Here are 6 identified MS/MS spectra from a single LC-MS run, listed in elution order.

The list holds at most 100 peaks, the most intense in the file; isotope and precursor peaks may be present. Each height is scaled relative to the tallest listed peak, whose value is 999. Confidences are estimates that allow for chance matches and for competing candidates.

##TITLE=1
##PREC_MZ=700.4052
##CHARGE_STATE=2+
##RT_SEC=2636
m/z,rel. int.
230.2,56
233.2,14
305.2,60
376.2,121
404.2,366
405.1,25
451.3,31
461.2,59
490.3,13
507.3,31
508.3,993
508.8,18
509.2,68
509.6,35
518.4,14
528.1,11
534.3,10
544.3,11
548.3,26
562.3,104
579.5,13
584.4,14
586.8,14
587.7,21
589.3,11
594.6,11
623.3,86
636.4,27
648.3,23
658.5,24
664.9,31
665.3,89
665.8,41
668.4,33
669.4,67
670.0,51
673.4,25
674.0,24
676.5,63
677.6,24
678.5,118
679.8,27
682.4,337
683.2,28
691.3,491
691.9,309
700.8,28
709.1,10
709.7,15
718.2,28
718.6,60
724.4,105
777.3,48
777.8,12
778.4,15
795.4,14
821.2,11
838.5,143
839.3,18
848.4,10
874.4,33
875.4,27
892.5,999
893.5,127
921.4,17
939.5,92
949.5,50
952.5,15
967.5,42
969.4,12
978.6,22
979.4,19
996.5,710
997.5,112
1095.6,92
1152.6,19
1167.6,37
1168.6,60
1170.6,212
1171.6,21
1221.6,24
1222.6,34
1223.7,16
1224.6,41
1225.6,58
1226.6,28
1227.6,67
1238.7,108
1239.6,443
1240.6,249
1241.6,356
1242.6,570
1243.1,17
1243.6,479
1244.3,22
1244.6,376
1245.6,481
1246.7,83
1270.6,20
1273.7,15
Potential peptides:
  [TMTpro]-VGTNTDGK[TMTpro] - 0.99
Calculated monoisotopic mass: 1398.7964 Da
Error: -0.4 ppm
Bonds covered: 7 of 7
Taxon: Streptomyces formicae
Order not fixed by the main ion series: none
Explained peaks: 376.2 a1; 404.2 b1; 405.1 b1 13C; 451.3 y1; 508.3 y2; 562.3 b3; 623.3 y3; 658.5 b4-H2O; 676.5 b4; 677.6 b4 13C; 691.3 precursor-H2O++; 724.4 y4; 777.3 b5; 838.5 y5; 874.4 b6-H2O; 892.5 b6; 893.5 b6 13C; 939.5 y6; 949.5 b7; 978.6 y7-H2O; 996.5 y7; 997.5 y7 13C

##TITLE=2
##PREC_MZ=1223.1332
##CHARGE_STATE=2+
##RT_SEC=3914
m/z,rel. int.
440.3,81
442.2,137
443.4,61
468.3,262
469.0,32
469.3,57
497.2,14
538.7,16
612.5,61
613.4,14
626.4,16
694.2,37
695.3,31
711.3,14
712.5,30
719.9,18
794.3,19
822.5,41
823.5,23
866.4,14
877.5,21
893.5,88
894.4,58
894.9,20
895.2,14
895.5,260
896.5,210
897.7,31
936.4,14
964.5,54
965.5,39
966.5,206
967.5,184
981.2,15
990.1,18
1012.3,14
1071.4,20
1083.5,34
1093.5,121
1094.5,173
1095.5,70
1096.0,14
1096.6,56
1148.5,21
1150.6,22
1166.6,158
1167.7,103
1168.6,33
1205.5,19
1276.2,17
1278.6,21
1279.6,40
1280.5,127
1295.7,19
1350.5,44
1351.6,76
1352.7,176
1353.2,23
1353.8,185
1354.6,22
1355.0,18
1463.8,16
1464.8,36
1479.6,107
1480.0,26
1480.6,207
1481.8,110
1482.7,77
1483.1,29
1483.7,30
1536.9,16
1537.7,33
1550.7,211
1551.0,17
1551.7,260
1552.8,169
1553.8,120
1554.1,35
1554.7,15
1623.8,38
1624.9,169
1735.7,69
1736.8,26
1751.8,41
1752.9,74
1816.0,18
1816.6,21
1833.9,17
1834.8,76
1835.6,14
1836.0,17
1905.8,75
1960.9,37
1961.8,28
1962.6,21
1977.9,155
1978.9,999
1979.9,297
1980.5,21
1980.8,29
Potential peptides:
  [TMTpro]-YPEQAAEGEAEAPSVAVPAVR - 0.99
Calculated monoisotopic mass: 2444.2508 Da
Error: +0.4 ppm
Bonds covered: 13 of 20
Taxon: Streptomyces formicae
Order not fixed by the main ion series: P2-E3, P13-V15, A16-V17, P18-R21
Explained peaks: 440.3 a1; 442.2 y4; 468.3 b1; 612.5 y6; 613.4 y6 13C; 694.2 b3; 822.5 b4; 823.5 b4 13C; 877.5 y9-H2O; 893.5 b5; 894.4 b5 13C; 895.5 y9; 964.5 b6; 965.5 b6 13C; 966.5 y10; 1093.5 b7; 1150.6 b8; 1166.6 y12; 1167.7 y12 13C; 1278.6 y13-NH3; 1279.6 b9; 1350.5 b10; 1352.7 y14; 1463.8 y15-H2O; 1464.8 y15-NH3; 1479.6 b11; 1481.8 y15; 1482.7 y15 13C; 1550.7 b12; 1552.8 y16; 1553.8 y16 13C; 1623.8 y17; 1751.8 y18; 1960.9 y20-NH3; 1961.8 y20-NH3 13C; 1977.9 y20

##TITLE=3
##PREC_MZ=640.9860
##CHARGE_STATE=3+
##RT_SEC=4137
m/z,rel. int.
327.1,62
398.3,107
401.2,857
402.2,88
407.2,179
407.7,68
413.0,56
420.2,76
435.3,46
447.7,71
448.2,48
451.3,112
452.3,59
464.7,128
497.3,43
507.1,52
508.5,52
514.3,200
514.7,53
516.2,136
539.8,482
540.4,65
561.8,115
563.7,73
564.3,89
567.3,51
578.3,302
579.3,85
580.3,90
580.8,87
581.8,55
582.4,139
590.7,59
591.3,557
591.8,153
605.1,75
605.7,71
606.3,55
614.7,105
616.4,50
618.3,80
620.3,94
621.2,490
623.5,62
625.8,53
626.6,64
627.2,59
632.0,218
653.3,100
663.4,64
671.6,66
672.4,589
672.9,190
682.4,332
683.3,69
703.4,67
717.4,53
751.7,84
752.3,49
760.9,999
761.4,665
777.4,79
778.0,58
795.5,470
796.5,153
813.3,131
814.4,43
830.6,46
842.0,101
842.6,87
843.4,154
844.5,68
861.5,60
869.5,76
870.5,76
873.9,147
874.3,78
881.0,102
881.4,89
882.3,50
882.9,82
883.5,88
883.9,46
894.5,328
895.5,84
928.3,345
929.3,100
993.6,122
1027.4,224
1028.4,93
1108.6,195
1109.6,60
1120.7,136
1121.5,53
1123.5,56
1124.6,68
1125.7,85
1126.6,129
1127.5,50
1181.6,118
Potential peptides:
  [TMTpro]-FTELVVDC[Carbamidomethyl]HDPER - 0.99
Calculated monoisotopic mass: 1919.9372 Da
Error: -0.5 ppm
Bonds covered: 9 of 12
Taxon: Streptomyces formicae
Order not fixed by the main ion series: F1-E3, P11-E12
Explained peaks: 398.3 y6-H2O++ or b4++; 401.2 y3; 402.2 y3 13C; 407.2 y6++; 464.7 y7++; 497.3 b6++; 514.3 y8++; 516.2 y4; 563.7 y9++; 620.3 y10++; 653.3 y5; 682.4 b3; 683.3 b3 13C; 703.4 b9++; 760.9 b10++; 777.4 b4-H2O; 795.5 b4; 796.5 b4 13C; 813.3 y6; 814.4 y6 13C; 873.9 b12++; 894.5 b5; 895.5 b5 13C; 928.3 y7; 929.3 y7 13C; 993.6 b6; 1027.4 y8; 1028.4 y8 13C; 1108.6 b7; 1109.6 b7 13C; 1126.6 y9; 1127.5 y9 13C

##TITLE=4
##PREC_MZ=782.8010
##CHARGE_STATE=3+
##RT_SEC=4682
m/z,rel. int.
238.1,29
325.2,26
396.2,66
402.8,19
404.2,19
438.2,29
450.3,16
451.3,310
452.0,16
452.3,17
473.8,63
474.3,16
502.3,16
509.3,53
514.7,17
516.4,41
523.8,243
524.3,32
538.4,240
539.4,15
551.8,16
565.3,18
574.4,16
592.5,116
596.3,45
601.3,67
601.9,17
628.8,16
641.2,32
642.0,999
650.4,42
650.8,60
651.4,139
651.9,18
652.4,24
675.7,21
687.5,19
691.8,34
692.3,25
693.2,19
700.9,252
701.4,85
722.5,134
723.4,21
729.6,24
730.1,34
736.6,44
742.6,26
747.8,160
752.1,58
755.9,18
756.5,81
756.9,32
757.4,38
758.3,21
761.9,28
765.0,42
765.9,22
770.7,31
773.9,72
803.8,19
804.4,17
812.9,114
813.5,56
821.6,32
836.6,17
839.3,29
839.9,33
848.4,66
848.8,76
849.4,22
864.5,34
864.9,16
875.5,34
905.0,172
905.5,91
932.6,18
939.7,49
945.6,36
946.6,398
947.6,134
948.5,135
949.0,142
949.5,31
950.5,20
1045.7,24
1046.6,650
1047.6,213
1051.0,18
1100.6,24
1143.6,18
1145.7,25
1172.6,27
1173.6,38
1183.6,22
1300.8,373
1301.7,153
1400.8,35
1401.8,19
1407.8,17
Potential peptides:
  [TMTpro]-GLVTEAAPGTVPQVALSK[TMTpro] - 0.99
Calculated monoisotopic mass: 2345.3815 Da
Error: -0.2 ppm
Bonds covered: 11 of 17
Taxon: Streptomyces formicae
Order not fixed by the main ion series: G1-V3, T4-A6, P8-G9, P12-Q13
Explained peaks: 451.3 y1; 523.8 y7++; 538.4 y2; 539.4 y2 13C; 574.4 b3; 592.5 b10-H2O++; 601.3 b10++; 642.0 b11-H2O++; 651.4 y3; 700.9 y11++; 722.5 y4; 723.4 y4 13C; 736.6 y12++; 812.9 b14++; 821.6 y5; 848.4 b15++; 875.5 b6; 905.0 b16++; 946.6 b7; 947.6 b7 13C; 949.0 b17++; 1046.6 y7; 1047.6 y7 13C; 1100.6 b9; 1145.7 y8; 1183.6 b10-H2O; 1300.8 b11; 1301.7 b11 13C; 1400.8 y11; 1401.8 y11 13C

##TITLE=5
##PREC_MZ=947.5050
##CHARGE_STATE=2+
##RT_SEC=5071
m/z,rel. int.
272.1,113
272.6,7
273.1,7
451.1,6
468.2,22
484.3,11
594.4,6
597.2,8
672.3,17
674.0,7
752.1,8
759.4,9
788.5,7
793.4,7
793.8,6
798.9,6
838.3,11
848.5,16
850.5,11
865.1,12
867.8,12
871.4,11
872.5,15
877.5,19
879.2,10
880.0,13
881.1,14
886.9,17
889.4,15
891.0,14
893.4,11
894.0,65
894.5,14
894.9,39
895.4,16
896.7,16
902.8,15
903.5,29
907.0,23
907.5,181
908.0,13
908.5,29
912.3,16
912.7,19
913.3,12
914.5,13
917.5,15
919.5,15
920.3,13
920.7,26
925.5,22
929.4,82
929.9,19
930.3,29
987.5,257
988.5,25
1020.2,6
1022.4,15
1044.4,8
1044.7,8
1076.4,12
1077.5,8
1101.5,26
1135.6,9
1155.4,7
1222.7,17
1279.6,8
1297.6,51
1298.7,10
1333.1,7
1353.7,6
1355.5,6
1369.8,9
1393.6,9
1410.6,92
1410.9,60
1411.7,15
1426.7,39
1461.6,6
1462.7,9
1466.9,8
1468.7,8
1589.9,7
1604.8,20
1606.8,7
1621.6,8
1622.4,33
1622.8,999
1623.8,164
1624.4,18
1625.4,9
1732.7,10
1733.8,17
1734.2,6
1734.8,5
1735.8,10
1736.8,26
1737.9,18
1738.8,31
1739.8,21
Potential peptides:
  [TMTpro]-YGFSLDGGPVLPDPR - 0.99
Calculated monoisotopic mass: 1892.9957 Da
Error: -0.1 ppm
Bonds covered: 6 of 14
Taxon: Streptomyces formicae
Order not fixed by the main ion series: G2-D6, P9-V10, P12-D13, P14-R15
Explained peaks: 272.1 y2; 468.2 b1; 907.5 y9; 987.5 b6; 988.5 b6 13C; 1101.5 b8; 1297.6 b10; 1298.7 b10 13C; 1410.6 b11; 1426.7 y14; 1622.8 b13; 1623.8 b13 13C

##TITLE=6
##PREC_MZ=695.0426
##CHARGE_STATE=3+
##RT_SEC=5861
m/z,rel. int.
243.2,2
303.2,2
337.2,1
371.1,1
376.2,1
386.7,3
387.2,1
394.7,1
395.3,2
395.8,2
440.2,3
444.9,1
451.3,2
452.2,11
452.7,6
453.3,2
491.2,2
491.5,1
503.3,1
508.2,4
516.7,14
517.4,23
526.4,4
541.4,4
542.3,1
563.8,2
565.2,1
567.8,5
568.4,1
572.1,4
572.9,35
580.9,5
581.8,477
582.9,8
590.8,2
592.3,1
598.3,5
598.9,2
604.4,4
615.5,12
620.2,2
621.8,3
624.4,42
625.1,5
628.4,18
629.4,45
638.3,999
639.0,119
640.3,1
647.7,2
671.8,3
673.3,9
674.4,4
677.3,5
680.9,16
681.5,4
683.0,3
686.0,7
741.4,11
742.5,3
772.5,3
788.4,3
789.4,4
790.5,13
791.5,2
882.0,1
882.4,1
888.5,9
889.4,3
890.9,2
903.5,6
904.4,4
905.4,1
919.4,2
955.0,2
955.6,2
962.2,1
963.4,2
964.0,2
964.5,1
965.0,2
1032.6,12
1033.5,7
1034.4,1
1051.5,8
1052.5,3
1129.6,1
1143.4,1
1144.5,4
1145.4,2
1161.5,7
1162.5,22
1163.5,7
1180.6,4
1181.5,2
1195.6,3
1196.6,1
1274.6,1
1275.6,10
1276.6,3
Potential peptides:
  [TMTpro]-EGLSVLEYFISTHGAR - 0.90
Calculated monoisotopic mass: 2082.1070 Da
Error: -0.5 ppm
Bonds covered: 0 of 15
Taxon: Streptomyces formicae
Order not fixed by the main ion series: E1-R16
Explained peaks: 517.4 y9-H2O++; 581.8 y10-H2O++; 638.3 y11-H2O++; 639.0 y11-NH3++; 1162.5 y10-H2O; 1163.5 y10-H2O 13C

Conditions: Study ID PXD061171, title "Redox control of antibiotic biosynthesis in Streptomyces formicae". Sample species: Streptomyces formicae. The sample: material: whole-cell biomass; medium: SFM agar; time: 5 days growth. Protease used: trypsin. Note that the data were acquired on Orbitrap Eclipse with CID fragmentation. Expect fragment mass errors of up to 0.5 m/z.